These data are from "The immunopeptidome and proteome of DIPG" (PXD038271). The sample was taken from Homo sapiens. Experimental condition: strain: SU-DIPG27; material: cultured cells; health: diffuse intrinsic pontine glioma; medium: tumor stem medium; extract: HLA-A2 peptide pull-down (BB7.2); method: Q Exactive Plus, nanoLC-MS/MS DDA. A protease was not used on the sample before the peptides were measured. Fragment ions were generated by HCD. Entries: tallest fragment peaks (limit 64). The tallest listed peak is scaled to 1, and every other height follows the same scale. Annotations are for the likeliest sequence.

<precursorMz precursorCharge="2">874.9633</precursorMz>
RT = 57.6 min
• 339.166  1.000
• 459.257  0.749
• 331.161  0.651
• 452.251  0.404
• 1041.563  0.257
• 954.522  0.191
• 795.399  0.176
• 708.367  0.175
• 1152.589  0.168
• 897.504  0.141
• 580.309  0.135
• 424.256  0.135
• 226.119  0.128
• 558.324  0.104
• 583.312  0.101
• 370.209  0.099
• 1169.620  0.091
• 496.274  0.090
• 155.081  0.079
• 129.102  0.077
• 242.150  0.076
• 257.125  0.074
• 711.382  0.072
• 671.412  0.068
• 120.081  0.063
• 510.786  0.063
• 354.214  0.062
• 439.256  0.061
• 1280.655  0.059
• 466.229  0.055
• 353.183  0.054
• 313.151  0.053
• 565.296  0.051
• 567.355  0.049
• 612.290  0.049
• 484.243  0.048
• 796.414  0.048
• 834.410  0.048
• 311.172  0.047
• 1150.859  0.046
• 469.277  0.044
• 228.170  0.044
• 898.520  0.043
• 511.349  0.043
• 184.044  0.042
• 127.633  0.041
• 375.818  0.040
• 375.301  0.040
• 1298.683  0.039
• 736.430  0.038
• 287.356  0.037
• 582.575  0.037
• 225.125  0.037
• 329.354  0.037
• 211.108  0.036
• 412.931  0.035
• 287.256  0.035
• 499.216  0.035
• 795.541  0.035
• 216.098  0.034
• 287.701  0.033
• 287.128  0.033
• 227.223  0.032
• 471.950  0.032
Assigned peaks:
1041.56 y9+
1169.62 y10+ +Q
211.11 b2+ +[-17.0265]-QV
339.17 b3+ +Q
452.25 b4+ +L
580.31 b5+ +Q
708.37 b6+ +Q
1152.59 y10-NH3+
1280.66 y11-NH3+
311.17 a3+
424.26 a4+
370.21 QLQ internal
469.28 VQLQ internal
Possible identities:
1. [-17.0265]-QVQLQQEAEPLKQVQ - strong, 90%
Formula: C76H125N21O26
Calculated mass: 1747.9105 Da
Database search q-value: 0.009
Source protein: Cip1-interacting zinc finger protein (CIZ1, Q9ULV3)
Taxon: Homo sapiens
Precursor neutral mass: 1747.912 Da
Order not fixed by the main ion series: Q1-V2, E7-Q15